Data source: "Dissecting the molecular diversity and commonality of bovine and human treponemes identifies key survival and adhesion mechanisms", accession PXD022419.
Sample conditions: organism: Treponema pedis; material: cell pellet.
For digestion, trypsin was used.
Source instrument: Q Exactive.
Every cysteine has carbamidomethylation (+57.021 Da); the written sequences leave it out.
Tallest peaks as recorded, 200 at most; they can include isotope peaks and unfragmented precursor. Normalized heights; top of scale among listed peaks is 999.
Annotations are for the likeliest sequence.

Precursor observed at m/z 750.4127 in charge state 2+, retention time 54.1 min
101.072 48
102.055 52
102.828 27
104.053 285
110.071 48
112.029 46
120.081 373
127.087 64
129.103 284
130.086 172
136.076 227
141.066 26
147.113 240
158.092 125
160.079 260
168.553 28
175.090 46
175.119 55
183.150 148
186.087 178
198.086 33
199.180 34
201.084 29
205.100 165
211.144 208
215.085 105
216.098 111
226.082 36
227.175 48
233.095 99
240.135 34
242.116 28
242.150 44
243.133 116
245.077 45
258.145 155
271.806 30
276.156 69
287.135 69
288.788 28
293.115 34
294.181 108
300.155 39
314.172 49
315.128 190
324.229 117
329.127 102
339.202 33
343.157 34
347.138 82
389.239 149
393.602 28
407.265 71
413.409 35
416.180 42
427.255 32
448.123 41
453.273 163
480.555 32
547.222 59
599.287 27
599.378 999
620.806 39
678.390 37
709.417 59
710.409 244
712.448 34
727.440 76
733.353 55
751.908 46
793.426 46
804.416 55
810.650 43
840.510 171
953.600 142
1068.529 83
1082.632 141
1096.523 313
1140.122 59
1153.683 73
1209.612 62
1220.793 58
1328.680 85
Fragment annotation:
- imm. Q, 101.072
- imm. E, 102.055
- imm. M, 104.053
- y1-18, 129.103
- y1-17, 130.086
- y1, 147.113
- int NA-28, 158.092
- int PL-28, 183.150
- int NA, 186.087
- int TN-18, 198.086
- int IL-28, 199.180
- a2, 205.100
- int PL, 211.144
- b2-18, 215.085
- int TN, 216.098
- int IL, 227.175
- b2, 233.095
- int LQ, 242.150
- int EI, 243.133
- y2-18, 258.145
- y2, 276.156
- int TNA, 287.135
- int AEI, 314.172
- int NAE, 315.128
- int PLL, 324.229
- b3-18, 329.127
- int LQP, 339.202
- b3, 347.138
- y3, 389.239
- int TNAE, 416.180
- int AEIL, 427.255
- int PLLE, 453.273
- b5, 547.222
- y5, 599.378
- y6-18, 709.417
- y6-17, 710.409
- y6, 727.440
- y7, 840.510
- y8, 953.600
- y9, 1082.632
- y10, 1153.683
Peptide: MTNAEILQPLLEK
Confidence: confident, 99%
Calculated mass: 1498.8065 Da; Error: +2.9 ppm; Explained intensity: 66%; Cleavages seen: 10 of 12; Source protein: Uncharacterized protein (TPE_2503, S5ZX02); Order not shown by the fragments: M1-T2, P9-L10